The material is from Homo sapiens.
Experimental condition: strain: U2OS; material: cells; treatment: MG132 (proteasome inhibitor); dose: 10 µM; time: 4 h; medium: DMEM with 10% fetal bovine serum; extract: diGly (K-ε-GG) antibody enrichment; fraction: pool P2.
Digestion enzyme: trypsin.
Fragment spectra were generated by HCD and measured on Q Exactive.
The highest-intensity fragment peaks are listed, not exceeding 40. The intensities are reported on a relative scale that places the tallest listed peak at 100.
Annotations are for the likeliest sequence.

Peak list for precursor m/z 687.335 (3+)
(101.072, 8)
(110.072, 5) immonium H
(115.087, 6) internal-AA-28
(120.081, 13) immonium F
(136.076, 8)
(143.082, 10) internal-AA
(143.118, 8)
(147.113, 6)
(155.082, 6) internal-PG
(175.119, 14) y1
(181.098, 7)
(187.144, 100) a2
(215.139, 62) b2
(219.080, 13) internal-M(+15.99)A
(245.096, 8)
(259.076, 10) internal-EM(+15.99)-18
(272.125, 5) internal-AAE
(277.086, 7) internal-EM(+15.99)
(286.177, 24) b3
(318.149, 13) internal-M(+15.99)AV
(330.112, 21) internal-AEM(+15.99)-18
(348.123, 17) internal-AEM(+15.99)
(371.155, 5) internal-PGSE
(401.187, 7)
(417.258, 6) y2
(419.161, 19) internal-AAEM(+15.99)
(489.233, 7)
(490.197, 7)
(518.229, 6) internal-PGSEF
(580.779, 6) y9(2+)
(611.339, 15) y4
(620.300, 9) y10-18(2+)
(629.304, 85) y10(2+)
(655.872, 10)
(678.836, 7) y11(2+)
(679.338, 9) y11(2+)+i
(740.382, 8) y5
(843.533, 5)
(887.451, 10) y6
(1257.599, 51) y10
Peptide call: TLAAEM(+15.99)AVPGSEFEGHK(+114.04)R (0.99)
Bond coverage: 10 of 17; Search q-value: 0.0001; Protein's organism: Homo sapiens; Observed mass: 2058.983 Da